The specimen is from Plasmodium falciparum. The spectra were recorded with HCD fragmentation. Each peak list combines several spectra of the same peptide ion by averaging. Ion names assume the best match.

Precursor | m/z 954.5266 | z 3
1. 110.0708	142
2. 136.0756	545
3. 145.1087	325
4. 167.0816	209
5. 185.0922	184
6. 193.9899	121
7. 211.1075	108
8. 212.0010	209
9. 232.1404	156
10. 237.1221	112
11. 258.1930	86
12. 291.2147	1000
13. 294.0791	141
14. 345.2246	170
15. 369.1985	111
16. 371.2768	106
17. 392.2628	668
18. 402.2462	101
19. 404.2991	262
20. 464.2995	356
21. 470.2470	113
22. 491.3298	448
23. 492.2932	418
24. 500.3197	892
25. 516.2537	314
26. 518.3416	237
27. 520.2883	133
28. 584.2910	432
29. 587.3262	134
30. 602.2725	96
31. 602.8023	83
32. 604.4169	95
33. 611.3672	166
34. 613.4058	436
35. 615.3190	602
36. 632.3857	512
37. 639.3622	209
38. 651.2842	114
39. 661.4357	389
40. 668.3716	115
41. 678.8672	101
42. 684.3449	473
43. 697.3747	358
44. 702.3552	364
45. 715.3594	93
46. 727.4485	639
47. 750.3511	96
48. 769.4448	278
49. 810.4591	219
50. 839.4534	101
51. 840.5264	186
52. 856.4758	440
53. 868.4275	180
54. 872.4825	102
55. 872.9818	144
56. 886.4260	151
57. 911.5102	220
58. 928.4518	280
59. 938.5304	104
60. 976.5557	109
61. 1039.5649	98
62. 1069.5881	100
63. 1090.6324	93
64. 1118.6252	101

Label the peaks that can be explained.
110.0708  immonium H
136.0756  immonium Y
145.1087  intact tag
258.1930  b1
291.2147  y1
371.2768  b2
404.2991  y2
500.3197  b3
518.3416  y3
613.4058  b4
632.3857  y4
727.4485  b5
769.4448  y5
839.4534  y6-NH3
840.5264  b6
856.4758  y6
872.4825  y14^2
872.9818  y14^2 13C
938.5304  b7-NH3
1069.5881  y8
1090.6324  a8
1118.6252  b8

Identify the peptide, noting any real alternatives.
(+144.10)-LIELNLDYPSITYLNVSHNNIK(+144.10)
Confidence: near certain

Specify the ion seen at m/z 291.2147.
The signal at m/z 291.2147 corresponds to y1, namely the last residue (K), charge 1+.

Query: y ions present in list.
y1, y2, y3, y4, y5, y6, y8 and y14.